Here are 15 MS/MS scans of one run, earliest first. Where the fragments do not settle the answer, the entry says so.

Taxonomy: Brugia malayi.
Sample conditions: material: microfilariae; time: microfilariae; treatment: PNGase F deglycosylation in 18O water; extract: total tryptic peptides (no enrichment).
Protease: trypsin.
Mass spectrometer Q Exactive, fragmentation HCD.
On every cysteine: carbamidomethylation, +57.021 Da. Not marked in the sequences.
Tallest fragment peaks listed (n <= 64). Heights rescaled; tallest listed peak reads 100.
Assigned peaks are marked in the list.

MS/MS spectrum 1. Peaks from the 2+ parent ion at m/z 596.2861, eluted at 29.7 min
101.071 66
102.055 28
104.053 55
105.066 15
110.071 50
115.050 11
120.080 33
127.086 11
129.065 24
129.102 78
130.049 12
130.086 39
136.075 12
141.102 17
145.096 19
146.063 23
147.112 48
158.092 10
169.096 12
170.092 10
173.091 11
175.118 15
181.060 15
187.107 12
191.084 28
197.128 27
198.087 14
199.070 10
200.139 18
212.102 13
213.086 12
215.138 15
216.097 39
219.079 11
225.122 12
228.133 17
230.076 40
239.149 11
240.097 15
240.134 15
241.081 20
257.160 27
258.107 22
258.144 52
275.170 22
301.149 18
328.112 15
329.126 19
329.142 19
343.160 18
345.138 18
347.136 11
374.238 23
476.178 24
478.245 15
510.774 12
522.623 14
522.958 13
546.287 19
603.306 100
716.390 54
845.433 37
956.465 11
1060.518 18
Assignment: no confident match

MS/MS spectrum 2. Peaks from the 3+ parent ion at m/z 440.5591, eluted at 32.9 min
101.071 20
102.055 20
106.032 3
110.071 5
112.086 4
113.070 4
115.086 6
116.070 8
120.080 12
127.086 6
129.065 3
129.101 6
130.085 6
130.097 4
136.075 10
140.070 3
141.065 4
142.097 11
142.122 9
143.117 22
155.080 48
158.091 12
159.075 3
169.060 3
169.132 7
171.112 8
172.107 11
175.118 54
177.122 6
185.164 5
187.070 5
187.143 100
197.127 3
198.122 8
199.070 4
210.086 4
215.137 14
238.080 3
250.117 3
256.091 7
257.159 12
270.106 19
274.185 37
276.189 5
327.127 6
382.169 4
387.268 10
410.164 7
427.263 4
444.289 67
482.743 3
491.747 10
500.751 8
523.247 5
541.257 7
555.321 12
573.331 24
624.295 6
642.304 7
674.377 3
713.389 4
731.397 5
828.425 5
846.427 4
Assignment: no confident match

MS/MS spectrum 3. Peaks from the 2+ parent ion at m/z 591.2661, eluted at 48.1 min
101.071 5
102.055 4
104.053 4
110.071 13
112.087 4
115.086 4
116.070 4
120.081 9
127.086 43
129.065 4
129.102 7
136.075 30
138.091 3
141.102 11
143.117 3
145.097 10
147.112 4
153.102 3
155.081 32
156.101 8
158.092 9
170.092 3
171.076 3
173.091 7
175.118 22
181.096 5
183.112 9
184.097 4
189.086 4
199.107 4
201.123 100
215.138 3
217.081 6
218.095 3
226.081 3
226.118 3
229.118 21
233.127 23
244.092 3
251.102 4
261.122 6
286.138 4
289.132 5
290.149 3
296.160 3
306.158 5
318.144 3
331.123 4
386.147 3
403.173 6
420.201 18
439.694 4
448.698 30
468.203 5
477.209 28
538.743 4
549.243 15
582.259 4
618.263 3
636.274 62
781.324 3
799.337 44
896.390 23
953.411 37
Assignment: not identified

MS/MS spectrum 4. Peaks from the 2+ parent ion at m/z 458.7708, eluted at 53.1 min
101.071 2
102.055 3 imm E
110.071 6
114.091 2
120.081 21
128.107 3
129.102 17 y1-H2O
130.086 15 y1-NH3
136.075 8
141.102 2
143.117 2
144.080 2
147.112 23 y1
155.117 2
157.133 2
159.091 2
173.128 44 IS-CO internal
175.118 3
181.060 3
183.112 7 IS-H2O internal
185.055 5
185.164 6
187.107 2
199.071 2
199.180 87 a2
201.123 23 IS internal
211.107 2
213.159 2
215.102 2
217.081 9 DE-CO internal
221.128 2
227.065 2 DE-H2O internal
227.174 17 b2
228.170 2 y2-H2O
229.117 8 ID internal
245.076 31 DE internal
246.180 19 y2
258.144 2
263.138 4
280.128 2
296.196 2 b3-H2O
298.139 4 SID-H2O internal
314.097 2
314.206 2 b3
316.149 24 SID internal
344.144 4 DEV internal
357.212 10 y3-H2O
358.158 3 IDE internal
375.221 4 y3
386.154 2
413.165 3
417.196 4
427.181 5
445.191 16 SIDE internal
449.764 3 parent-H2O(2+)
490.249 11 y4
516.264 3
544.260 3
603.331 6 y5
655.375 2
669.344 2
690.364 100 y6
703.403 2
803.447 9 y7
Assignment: LISIDEVK
Certainty: 99%
Competing matches: none
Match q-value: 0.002

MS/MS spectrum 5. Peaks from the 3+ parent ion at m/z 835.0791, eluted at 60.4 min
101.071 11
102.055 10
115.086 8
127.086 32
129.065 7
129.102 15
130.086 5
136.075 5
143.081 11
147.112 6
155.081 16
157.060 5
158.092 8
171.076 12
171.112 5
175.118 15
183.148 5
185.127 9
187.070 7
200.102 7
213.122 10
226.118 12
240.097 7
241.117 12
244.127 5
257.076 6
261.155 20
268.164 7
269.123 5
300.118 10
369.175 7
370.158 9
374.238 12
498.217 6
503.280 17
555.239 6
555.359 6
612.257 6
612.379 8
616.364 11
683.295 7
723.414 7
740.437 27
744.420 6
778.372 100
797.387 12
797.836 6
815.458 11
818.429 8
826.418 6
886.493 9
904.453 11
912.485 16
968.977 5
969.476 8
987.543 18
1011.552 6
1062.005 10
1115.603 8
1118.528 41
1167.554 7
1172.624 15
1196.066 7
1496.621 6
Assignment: no peptide assigned

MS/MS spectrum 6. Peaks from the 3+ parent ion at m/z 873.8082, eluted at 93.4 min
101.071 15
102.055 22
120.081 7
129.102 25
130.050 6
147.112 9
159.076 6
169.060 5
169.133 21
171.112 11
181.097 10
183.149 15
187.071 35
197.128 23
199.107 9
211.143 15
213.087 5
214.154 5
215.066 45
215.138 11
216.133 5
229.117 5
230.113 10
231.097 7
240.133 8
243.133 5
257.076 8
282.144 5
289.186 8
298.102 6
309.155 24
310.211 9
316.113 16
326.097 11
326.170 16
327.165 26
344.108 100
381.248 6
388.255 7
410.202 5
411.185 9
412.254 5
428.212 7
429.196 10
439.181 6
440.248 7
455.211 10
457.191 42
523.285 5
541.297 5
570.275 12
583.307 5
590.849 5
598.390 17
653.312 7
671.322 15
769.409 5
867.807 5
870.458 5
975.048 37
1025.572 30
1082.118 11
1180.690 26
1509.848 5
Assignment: no reliable match

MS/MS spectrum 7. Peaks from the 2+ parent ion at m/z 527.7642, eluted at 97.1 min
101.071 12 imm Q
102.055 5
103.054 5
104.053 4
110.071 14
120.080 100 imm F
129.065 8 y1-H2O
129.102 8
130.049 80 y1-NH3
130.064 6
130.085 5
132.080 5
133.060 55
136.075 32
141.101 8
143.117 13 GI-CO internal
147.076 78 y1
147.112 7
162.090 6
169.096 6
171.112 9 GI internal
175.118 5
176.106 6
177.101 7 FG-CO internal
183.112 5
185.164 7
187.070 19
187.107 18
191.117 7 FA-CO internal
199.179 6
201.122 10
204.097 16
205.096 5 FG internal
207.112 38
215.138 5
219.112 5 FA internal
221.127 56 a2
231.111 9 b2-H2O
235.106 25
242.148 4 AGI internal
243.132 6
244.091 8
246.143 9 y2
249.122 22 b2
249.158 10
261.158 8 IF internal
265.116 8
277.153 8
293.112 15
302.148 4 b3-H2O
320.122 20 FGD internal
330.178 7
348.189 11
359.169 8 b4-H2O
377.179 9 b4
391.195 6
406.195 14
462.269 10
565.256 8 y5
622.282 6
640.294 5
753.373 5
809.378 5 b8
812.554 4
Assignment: TFAGIFGDVQ
Certainty: 85%
Competing matches: other, probability 15%
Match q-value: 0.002

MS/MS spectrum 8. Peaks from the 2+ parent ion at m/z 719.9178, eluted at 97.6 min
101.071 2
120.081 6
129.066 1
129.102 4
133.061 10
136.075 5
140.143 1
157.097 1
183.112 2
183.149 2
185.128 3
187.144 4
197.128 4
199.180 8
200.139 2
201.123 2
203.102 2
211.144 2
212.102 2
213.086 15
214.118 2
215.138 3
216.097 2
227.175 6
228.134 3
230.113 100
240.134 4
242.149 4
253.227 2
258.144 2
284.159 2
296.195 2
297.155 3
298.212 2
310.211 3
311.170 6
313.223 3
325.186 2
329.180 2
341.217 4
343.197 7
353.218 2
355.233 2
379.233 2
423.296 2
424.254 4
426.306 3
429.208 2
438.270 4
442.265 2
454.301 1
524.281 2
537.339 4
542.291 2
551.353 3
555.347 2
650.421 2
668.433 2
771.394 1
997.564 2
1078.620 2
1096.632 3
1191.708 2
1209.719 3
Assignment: unknown

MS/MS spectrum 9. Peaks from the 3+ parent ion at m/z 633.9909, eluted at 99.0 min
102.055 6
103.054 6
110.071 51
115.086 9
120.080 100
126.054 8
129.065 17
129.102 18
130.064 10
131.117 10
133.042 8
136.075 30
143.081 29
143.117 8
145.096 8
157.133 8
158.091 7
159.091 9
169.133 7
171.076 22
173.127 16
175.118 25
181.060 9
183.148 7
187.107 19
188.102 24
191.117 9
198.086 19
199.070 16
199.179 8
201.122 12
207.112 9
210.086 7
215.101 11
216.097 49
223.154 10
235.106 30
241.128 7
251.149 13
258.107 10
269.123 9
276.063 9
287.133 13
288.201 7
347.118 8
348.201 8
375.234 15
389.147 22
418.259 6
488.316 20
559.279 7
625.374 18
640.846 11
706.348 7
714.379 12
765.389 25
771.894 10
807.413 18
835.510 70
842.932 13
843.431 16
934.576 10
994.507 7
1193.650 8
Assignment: no confident match

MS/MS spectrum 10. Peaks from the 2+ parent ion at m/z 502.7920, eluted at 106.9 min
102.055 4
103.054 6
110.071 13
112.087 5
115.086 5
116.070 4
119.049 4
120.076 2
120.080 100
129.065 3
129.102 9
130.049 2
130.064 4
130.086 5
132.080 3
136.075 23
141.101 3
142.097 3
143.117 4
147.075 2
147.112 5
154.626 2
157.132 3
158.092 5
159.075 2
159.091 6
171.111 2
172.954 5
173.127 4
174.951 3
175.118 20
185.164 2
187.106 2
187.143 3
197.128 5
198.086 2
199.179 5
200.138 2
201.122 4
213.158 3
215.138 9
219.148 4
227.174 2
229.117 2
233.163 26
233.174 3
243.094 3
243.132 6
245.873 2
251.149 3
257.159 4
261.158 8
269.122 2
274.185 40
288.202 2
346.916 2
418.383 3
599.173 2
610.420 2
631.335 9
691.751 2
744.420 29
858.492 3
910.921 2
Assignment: no confident match

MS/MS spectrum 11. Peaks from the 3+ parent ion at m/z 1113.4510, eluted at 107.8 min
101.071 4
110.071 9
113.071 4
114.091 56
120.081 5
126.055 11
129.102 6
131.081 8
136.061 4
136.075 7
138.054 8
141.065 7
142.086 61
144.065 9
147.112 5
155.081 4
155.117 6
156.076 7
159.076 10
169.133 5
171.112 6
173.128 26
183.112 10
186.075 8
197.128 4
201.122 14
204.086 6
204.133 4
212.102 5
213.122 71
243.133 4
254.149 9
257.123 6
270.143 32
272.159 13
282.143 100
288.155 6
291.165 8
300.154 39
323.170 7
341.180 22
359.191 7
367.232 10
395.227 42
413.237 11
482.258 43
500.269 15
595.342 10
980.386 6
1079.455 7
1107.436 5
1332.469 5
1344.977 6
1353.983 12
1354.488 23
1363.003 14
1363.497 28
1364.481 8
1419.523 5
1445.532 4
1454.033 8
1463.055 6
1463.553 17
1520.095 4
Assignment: no peptide assigned

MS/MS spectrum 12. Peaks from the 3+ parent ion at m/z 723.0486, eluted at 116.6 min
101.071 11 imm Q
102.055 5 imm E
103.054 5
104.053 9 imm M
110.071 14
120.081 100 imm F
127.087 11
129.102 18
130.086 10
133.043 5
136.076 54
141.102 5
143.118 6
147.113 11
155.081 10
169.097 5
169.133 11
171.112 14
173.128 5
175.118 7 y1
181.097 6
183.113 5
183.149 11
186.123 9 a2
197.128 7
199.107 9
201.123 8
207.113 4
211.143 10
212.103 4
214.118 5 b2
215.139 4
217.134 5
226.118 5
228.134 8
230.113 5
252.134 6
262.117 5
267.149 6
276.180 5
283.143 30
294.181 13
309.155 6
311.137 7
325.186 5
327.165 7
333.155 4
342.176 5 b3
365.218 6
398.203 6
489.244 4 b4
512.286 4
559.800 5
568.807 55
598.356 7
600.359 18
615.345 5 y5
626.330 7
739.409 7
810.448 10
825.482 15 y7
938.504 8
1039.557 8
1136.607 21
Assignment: NVQFPVVDPGSMAPILTPER
Certainty: 50%
Competing matches: other, probability 50%

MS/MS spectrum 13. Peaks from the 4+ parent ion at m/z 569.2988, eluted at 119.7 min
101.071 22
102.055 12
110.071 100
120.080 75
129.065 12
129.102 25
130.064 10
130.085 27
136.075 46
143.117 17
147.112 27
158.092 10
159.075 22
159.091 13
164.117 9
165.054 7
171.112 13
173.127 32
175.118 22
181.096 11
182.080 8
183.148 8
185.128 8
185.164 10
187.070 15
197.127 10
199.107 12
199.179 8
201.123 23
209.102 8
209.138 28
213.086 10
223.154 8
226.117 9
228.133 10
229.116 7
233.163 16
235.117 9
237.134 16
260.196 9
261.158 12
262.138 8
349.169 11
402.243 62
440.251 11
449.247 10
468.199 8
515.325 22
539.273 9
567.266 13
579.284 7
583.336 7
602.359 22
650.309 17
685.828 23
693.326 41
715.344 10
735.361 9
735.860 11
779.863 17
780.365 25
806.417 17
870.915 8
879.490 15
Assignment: not identified

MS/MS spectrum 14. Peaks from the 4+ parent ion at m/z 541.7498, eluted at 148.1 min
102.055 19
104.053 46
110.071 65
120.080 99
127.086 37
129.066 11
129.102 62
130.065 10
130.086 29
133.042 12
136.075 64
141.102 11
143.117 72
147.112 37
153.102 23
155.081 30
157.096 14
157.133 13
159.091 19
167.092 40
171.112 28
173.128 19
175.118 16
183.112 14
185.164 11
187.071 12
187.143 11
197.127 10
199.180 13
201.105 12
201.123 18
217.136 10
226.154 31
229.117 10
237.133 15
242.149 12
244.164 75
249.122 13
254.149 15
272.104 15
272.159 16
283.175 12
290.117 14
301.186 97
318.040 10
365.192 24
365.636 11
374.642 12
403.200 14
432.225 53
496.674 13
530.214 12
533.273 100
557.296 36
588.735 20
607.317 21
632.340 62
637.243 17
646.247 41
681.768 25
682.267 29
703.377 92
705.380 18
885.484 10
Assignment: no peptide assigned

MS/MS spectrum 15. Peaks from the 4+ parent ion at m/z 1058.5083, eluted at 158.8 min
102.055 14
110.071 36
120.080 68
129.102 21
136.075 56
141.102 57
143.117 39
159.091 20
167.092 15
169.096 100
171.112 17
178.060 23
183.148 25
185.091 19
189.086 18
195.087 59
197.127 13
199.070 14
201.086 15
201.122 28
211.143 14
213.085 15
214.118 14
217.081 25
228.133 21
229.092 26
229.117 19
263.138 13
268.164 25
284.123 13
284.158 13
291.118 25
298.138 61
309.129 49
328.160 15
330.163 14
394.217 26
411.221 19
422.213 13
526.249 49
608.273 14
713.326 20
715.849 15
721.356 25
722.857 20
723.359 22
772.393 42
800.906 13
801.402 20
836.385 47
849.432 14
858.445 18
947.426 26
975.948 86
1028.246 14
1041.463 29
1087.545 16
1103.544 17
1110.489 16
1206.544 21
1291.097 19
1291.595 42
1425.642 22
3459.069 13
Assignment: unidentified